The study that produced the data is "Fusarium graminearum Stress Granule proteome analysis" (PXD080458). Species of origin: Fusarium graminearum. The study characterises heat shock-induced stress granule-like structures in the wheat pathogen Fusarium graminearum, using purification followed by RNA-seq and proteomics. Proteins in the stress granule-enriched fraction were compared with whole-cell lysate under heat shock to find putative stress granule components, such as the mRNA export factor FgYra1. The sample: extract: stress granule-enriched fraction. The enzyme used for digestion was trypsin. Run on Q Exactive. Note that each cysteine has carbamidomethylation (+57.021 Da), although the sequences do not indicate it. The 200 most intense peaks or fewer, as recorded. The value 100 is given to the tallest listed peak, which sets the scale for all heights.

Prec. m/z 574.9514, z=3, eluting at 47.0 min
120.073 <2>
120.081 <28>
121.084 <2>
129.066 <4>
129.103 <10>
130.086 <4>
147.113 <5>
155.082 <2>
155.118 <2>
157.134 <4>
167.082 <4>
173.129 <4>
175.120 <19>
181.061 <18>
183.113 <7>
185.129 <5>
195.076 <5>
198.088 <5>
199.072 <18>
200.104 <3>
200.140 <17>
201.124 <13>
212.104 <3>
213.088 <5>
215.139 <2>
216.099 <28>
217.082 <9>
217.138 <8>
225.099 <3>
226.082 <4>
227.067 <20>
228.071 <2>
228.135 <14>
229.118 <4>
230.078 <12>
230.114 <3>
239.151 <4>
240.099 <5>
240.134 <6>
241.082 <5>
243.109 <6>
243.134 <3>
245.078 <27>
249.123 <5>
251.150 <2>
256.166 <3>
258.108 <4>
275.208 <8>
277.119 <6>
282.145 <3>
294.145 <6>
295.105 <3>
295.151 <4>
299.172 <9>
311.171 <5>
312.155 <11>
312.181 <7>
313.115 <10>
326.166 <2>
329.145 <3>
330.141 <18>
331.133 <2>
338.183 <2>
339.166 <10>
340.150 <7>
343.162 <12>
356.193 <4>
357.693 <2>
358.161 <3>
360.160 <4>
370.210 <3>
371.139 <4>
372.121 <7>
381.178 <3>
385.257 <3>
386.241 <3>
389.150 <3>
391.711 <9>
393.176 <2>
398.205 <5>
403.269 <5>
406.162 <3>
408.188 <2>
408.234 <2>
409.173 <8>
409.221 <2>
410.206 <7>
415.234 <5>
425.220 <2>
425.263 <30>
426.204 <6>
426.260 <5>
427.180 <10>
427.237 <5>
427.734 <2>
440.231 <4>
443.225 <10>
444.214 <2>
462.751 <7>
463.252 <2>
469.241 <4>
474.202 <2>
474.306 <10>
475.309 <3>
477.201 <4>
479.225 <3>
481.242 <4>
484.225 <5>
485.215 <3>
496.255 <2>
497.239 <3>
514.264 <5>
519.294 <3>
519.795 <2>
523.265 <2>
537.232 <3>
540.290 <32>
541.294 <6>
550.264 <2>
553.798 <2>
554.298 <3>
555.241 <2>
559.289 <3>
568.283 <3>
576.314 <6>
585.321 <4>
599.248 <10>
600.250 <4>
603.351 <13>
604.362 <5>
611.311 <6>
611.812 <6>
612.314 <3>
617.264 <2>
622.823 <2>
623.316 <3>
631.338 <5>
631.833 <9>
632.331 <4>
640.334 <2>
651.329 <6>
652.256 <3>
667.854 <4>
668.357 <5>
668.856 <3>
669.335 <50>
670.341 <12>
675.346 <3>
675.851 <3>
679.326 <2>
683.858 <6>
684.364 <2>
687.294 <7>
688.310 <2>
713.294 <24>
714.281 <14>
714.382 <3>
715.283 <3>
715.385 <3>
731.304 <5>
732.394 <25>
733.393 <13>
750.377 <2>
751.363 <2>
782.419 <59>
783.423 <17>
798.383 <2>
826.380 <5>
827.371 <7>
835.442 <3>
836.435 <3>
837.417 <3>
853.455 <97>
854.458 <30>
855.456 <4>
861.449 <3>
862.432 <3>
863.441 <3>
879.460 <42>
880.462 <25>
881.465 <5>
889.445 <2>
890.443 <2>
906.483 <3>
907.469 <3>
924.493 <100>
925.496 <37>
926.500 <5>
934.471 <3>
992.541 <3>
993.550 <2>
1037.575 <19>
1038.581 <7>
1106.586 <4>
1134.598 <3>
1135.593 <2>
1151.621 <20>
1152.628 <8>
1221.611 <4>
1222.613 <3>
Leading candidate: QEMLDNIFEEAQKK, probability 0.99
PTMs: none; Calculated mass: 1721.8294 Da; Error: +1.7 ppm; Bond coverage: 12 of 13; Measured neutral mass: 1721.832 Da
Ion assignments:
* 120.081 = imm F
* 121.084 = imm F isotope
* 129.103 = y(1)-H2O
* 130.086 = y(1)-NH3
* 147.113 = y(1)
* 230.114 = a(2)
* 240.099 = b(2)-H2O
* 241.082 = b(2)-NH3
* 258.108 = b(2)
* 275.208 = y(2)
* 329.145 = internal-EAQ
* 343.162 = internal-LDN
* 357.693 = y(6)-H2O(2+)
* 360.160 = internal-MLD
* 371.139 = b(3)-H2O
* 372.121 = b(3)-NH3
* 385.257 = y(3)-H2O
* 386.241 = y(3)-NH3
* 389.150 = b(3)
* 403.269 = y(3)
* 406.162 = internal-FEE
* 440.231 = y(7)(2+)
* 474.202 = internal-MLDN
* 474.306 = y(4)
* 475.309 = y(4) isotope
* 477.201 = internal-FEEA
* 484.225 = b(4)-H2O
* 485.215 = b(4)-NH3
* 553.798 = y(9)(2+)
* 554.298 = y(9)(2+) isotope
* 599.248 = b(5)-H2O
* 600.250 = b(5)-H2O isotope
* 603.351 = y(5)
* 611.311 = y(10)(2+)
* 611.812 = y(10)(2+) isotope
* 612.314 = y(10)(2+) 2nd isotope
* 617.264 = b(5)
* 667.854 = y(11)(2+)
* 668.357 = y(11)(2+) isotope
* 668.856 = y(11)(2+) 2nd isotope
* 713.294 = b(6)-H2O
* 714.281 = b(6)-NH3
* 714.382 = y(6)-H2O
* 715.283 = b(6)-NH3 isotope
* 715.385 = y(6)-H2O isotope
* 731.304 = b(6)
* 732.394 = y(6)
* 733.393 = y(6) isotope
* 826.380 = b(7)-H2O
* 827.371 = b(7)-NH3
* 861.449 = y(7)-H2O
* 862.432 = y(7)-NH3
* 863.441 = y(7)-NH3 isotope
* 879.460 = y(7)
* 880.462 = y(7) isotope
* 881.465 = y(7) 2nd isotope
* 992.541 = y(8)
* 993.550 = y(8) isotope
* 1106.586 = y(9)
* 1221.611 = y(10)
* 1222.613 = y(10) isotope